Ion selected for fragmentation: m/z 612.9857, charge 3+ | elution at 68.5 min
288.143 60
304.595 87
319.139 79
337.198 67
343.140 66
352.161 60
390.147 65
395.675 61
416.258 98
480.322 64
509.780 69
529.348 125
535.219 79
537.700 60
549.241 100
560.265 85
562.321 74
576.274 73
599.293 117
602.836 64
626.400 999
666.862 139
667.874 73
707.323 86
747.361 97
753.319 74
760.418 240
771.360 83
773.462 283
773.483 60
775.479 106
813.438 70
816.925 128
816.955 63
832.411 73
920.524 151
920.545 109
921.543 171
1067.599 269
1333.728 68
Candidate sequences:
- [+57.0215]-FNSVAGHFFFPLLQR (high)
PTMs: carbamidomethylation on the N-terminus
Error: -6.4 ppm
Share of listed intensity explained: 50%
Bond coverage: 11 of 14
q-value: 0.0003
From protein: Telomere length regulation protein TEL2 homolog (TELO2, Q9Y4R8)
Residues: 692-706
Protein's organism: Homo sapiens
Order not shown by the fragments: S3-V4, L13-R15
What each peak is:
626.40 → y(5)
773.46 → y(6)
1067.60 → y(8)
666.86 → y(11)++
816.93 → y(14)++
529.35 → y(4)
920.55 → y(7)
416.26 → y(3)
319.14 → b(2)
753.32 → b(7)-NH3
576.27 → b(5)
602.84 → y(9)++

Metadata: This sample is of Homo sapiens origin. The study asks which C-terminal tail residues of glucagon-family class B1 GPCRs (GCGR, GIPR, GLP-1R) become phosphorylated after agonist stimulation. In this bottom-up dataset, HEK293-derived cells transiently expressing FLAG-tagged GCGR or GIPR were stimulated for 10 min with 1 µM native peptide agonist or DMSO vehicle. In a further GCGR experiment, cells were treated with a biotinylated agonist or antagonist and the receptor was enriched on streptavidin. Receptors were immunoprecipitated or enriched and digested with trypsin for phosphopeptide quantification. Recorded for this sample: strain: FreeStyle 293-F; material: cells; treatment: glucagon (1-29); dose: 1 µM; time: 10 min. Protein digestion was performed with trypsin.